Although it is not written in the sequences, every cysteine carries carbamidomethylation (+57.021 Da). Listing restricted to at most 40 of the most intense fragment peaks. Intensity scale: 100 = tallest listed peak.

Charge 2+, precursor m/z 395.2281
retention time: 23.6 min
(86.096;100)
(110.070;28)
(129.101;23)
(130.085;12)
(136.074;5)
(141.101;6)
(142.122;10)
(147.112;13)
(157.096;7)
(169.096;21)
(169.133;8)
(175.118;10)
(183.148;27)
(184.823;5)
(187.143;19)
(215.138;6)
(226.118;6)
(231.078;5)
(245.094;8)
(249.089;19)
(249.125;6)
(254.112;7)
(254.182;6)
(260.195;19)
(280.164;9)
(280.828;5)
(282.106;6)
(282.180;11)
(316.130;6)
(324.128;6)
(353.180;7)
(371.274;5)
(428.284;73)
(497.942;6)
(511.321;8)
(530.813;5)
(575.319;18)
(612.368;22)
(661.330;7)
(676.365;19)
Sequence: ITM(ox)PALK - 0.99
PTMs: oxidation on M3
Chemical formula: C35H64N8O10S
Monoisotopic mass: 788.4466 Da
Intensity explained: 69%
From protein: Saccharopine dehydrogenase [NAD(+), L-lysine-forming] (Fjoh_4787, A5FAH7)
Taxon: Flavobacterium johnsoniae
Peak annotations:
86.10 → L/I immonium
129.10 → y1-H2O
130.09 → y1-NH3
141.10 → int(PA-CO)
147.11 → y1
169.10 → int(PA)
187.14 → a2
215.14 → b2
231.08 → int(TM(ox)-H2O)
245.09 → int(M(ox)P)
249.09 → int(TM(ox))
260.20 → y2
282.18 → int(PAL)
316.13 → int(M(ox)PA)
428.28 → y4
511.32 → y5-CH4SO
575.32 → y5
612.37 → y6-CH4SO
676.37 → y6

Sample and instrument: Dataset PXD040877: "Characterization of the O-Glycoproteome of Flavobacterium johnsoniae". Source organism: Flavobacterium johnsoniae UW101. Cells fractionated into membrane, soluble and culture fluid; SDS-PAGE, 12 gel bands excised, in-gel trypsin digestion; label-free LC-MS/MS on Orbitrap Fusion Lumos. The sample: strain: UW101; material: soluble fraction; extract: SDS-PAGE gel bands, trypsin digest. Proteolytic enzyme: trypsin. Mass spectrometer used: Orbitrap Fusion Lumos.